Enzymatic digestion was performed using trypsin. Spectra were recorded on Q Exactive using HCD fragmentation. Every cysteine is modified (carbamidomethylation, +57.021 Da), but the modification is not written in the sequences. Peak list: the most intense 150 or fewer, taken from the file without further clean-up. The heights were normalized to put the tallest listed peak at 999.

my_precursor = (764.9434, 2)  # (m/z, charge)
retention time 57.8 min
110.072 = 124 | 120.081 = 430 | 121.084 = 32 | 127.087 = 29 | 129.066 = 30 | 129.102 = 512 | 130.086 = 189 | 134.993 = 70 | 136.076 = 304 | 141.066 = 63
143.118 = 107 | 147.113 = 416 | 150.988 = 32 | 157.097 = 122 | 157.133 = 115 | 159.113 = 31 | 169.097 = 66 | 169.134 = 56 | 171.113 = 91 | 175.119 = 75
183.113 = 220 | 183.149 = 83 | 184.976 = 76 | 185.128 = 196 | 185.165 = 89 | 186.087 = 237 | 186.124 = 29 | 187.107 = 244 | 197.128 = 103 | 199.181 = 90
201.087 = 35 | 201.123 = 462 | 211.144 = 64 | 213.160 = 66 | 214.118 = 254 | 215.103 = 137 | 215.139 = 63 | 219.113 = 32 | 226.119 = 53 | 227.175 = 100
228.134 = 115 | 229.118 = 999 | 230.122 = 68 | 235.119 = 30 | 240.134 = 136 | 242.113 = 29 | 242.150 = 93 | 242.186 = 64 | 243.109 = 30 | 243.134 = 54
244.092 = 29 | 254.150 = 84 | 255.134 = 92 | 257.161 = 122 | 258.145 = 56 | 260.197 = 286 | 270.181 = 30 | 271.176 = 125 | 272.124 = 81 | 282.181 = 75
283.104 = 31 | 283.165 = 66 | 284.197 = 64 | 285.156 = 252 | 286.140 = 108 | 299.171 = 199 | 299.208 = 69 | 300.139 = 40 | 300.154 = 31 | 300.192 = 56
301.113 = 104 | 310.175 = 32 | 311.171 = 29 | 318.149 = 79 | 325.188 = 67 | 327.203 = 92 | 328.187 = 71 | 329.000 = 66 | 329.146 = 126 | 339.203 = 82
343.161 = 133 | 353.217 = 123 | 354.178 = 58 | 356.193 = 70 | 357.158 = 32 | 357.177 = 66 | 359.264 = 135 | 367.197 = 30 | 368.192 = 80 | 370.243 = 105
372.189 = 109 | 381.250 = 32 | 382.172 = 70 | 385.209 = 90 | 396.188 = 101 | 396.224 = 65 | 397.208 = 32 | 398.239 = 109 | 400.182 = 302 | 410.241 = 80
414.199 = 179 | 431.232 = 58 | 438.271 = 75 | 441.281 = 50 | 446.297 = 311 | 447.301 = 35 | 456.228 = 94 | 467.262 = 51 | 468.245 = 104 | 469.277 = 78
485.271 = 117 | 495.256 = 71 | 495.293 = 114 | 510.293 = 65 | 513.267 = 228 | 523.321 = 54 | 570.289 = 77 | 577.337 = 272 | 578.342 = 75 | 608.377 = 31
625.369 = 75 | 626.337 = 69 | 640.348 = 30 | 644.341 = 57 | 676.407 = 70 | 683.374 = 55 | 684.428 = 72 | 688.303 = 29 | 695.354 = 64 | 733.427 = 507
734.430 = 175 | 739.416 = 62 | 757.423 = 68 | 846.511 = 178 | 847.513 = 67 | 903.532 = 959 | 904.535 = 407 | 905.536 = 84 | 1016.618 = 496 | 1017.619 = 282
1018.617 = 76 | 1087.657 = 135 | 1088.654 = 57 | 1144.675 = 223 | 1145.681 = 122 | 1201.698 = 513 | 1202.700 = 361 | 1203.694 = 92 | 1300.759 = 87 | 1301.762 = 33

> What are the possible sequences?
LDVGGALGLGVMSVIK
Certainty: 99%
Runners-up: none in contention

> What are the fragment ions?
{"147.113": "y1", "260.197": "y2", "359.264": "y3", "446.297": "y4", "577.337": "y5", "676.407": "y6", "733.427": "y7", "846.511": "y8", "903.532": "y9", "1016.618": "y10", "1087.657": "y11", "1144.675": "y12", "1201.698": "y13", "1300.759": "y14", "229.118": "b2", "328.187": "b3", "385.209": "b4", "513.267": "b6", "683.374": "b8", "129.102": "y1-18", "130.086": "y1-17", "242.186": "y2-18", "310.175": "b3-18", "367.197": "b4-18", "495.256": "b6-18", "201.123": "a2", "300.192": "a3", "485.271": "a6", "129.066": "internal-GA", "143.118": "internal-LG-28", "157.097": "internal-VG", "157.133": "internal-AL-28", "159.113": "internal-SV-28", "169.097": "internal-SV-18", "171.113": "internal-LG", "185.128": "internal-AL", "185.165": "internal-VI-28", "186.087": "internal-GGA", "187.107": "internal-SV", "213.160": "internal-VI", "214.118": "internal-VGG", "215.103": "internal-DV", "228.134": "internal-GLG", "242.150": "internal-GAL", "270.181": "internal-LGV", "272.124": "internal-DVG", "284.197": "internal-LGL", "285.156": "internal-VGGA", "299.171": "internal-GGAL", "300.139": "internal-VMS-18", "318.149": "internal-VMS", "327.203": "internal-GLGV", "329.146": "internal-DVGG", "431.232": "internal-MSVI", "230.122": "b2+i", "447.301": "y4+i", "578.342": "y5+i", "734.430": "y7+i", "847.513": "y8+i", "904.535": "y9+i", "905.536": "y9+2i", "1017.619": "y10+i", "1018.617": "y10+2i", "1088.654": "y11+i", "1145.681": "y12+i", "1202.700": "y13+i", "1203.694": "y13+2i", "1301.762": "y14+i"}

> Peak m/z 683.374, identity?
The ion observed at m/z 683.374 is b8. It represents the first 8 residues (LDVGGALG), charge 1+.

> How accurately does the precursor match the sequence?
Against the calculated m/z of 764.9420, the error is +1.8 ppm.

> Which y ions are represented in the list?
y1, y2, y3, y4, y5, y6, y7, y8, y9, y10, y11, y12, y13 and y14.

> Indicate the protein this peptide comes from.
33 kDa chaperonin (hslO, C7G677), residues 106 to 121.